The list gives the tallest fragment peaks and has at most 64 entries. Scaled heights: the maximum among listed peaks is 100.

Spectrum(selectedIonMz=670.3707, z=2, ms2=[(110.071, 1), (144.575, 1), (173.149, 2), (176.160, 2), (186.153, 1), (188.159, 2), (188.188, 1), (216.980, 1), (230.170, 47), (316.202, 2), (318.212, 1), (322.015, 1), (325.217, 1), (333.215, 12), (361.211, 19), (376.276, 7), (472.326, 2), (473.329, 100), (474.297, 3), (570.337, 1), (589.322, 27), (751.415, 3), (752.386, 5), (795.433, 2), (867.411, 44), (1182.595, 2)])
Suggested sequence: [TMT6plex]-MLDYDPK[TMT6plex] (prob. 99%)
Modified residues: a TMT 6/10/11-plex tag on the N-terminus and a TMT 6/10/11-plex tag on K7
Bonds covered: 6 of 6
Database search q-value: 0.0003
Protein: Dual specificity tyrosine-phosphorylation-regulated kinase 1A (DYRK1A, Q13627)
Location: 459-465
Species: Homo sapiens
Precursor neutral mass: 1338.727 Da
Order taken from the database: none
Matched peaks:
cleaved tag: 230.170
a(1): 333.215
b(1): 361.211
y(1): 376.276
y(2): 473.329
b(2): 474.297
b(3): 589.322
y(4): 751.415
b(4): 752.386
b(5): 867.411

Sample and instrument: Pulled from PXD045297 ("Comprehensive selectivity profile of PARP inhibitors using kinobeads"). The sample is from Homo sapiens. The sample: material: lysate mix of HEK293, K-562, HepG2 cells and placenta; method: kinobeads pull-down, TMT labelled. Cleavage enzyme: trypsin.